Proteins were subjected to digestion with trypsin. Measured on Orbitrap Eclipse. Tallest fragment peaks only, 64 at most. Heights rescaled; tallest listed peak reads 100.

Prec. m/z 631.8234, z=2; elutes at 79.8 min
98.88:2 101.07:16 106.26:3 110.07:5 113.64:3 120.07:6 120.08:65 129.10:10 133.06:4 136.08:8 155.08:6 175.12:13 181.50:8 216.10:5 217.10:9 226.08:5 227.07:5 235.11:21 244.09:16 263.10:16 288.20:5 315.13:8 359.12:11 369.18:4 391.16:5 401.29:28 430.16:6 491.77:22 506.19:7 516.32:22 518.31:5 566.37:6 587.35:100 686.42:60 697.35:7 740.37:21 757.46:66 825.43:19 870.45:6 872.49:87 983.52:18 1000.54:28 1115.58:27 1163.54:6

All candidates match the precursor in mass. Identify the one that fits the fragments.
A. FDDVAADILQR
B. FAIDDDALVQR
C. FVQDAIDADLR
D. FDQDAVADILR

Candidate D. The matched b and y ions number 4 for A, 2 for B, 3 for C and 13 for D.

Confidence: 0.99
Marked peaks: 175.12 y(1), 288.20 y(2), 401.29 y(3), 516.32 y(4), 587.35 y(5), 686.42 y(6), 757.46 y(7), 872.49 y(8), 1000.54 y(9), 1115.58 y(10), 263.10 b(2), 391.16 b(3), 506.19 b(4), 983.52 y(9)-NH3, 491.77 y(9)-H2O^2+, 235.11 a(2), 216.10 int(DQ-CO), 244.09 int(DQ), 315.13 int(QDA), 359.12 int(DQD), 430.16 int(DQDA), 101.07 immonium Q, 120.08 immonium F